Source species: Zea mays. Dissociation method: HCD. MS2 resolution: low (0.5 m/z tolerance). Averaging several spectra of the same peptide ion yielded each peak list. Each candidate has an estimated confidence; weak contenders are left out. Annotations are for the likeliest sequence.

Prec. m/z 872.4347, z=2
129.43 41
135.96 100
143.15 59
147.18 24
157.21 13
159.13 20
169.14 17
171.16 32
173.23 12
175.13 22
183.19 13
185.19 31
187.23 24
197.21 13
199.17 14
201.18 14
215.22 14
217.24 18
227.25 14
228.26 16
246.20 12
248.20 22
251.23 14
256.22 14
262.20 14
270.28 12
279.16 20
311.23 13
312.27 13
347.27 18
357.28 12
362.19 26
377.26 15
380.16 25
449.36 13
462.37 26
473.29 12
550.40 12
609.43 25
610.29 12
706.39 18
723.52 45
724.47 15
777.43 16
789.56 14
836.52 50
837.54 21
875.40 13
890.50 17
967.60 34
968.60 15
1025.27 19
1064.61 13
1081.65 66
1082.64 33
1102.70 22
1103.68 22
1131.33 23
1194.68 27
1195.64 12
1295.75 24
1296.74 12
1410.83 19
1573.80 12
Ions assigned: y1 +K 147.18, y2 +T 248.20, y3 +V 347.27, y4 +D 462.37, y5 +F 609.43, y6 +N 723.52, y7 +L 836.52, y8 +M 967.60, y9 +N 1081.65, y10 +L 1194.68, y11 +T 1295.75, y12 +D 1410.83, y13 +Y 1573.80, b2 +AV 171.16, b4 +YD 449.36, b5 +T 550.40, b7 +LN 777.43, y9-NH3 1064.61, b8-H2O 890.50, a2 143.15, imm. Y 135.96, y5 M+1 610.29, y6 M+1 724.47, y7 M+1 837.54, y8 M+1 968.60, y9 M+1 1082.64, y10 M+1 1195.64, y11 M+1 1296.74
First choice: AVYDTLNMLNFDVTK
P(correct): 0.99
Chemical formula: C78H122N18O25S
Theoretical neutral mass: 1742.8549 Da
Share of listed intensity explained: 55%
Bond coverage: 13 of 14
Order taken from the database: A1-V2